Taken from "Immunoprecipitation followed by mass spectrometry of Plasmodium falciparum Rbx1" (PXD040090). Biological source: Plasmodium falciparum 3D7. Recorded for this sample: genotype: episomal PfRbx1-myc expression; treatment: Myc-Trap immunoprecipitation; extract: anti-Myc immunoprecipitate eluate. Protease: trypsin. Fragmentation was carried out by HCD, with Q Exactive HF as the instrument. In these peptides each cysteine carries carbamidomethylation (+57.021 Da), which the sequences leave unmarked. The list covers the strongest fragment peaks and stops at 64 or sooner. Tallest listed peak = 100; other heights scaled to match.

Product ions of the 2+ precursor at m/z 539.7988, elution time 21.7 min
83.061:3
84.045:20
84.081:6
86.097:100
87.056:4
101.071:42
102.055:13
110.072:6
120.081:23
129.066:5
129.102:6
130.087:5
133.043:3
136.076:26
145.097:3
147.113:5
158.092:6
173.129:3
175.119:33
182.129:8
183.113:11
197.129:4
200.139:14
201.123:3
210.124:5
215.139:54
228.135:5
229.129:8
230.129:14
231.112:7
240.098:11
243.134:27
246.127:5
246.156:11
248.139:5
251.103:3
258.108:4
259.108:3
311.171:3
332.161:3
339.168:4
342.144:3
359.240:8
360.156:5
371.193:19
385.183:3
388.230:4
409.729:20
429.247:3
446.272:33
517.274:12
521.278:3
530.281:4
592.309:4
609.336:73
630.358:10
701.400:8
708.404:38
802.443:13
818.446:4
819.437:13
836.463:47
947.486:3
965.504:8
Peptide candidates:
- LEQVYSIAR [99%]
Calculated mass: 1077.5819 Da; Explained intensity: 77%; Bonds covered: 8 of 8; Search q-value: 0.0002; Measured neutral mass: 1077.583 Da; Order not fixed by the main ion series: none
Matched peaks: 175.119 = y1, 246.156 = y2, 359.240 = y3, 446.272 = y4, 609.336 = y5, 708.404 = y6, 836.463 = y7, 965.504 = y8, 243.134 = b2, 371.193 = b3, 158.092 = y1-NH3, 229.129 = y2-NH3, 429.247 = y4-NH3, 592.309 = y5-NH3, 818.446 = y7-H2O, 819.437 = y7-NH3, 409.729 = y7-H2O^2, 947.486 = y8-H2O, 215.139 = a2, 173.129 = internal SI-CO, 183.113 = internal SI-H2O, 200.139 = internal QV-CO, 201.123 = internal SI, 228.135 = internal QV, 240.098 = internal EQ-H2O, 251.103 = internal YS, 258.108 = internal EQ, 84.045 = Imm-E-H2O, 86.097 = Imm-L/I, 101.071 = Imm-Q, 102.055 = Imm-E, 136.076 = Imm-Y